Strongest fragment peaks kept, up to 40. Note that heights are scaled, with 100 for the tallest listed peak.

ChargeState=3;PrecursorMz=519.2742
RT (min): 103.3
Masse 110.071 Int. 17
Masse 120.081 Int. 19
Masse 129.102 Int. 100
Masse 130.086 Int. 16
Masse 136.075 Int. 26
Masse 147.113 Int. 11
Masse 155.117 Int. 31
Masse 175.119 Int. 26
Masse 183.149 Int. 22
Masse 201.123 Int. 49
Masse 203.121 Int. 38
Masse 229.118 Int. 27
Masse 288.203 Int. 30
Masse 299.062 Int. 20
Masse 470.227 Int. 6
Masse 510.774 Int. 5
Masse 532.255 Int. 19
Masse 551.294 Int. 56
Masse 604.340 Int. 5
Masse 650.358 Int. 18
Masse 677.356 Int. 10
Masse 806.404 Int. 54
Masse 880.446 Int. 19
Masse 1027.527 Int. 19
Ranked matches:
- VEATKFTEVGYVGR (confidence 0.90)
Chemical formula: C70H110N18O22; Mass error: -2.2 ppm; Explained intensity: 40%; Bonds covered: 6 of 13; Protein match: ATP-dependent protease ATPase subunit HslU (hslU, Q88D27); Protein positions: 80-93; Organism: Pseudomonas putida
Matched peaks: {"y1": 175.12, "y5": 551.29, "y6": 650.36, "y8": 880.45, "y9": 1027.53, "b2": 229.12, "a2": 201.12, "F immonium": 120.08, "Y immonium": 136.08}

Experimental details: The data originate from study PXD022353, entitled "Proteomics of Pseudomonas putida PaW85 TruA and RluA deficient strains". Taxon: Pseudomonas putida KT2440. Sample conditions: strain: PaW85 (KT2440 isogenic); material: whole cells; genotype: rluA deletion; medium: M9 glucose + casamino acids; time: mid-log phase. Digestion was done with trypsin. Spectrometer: LTQ Orbitrap XL.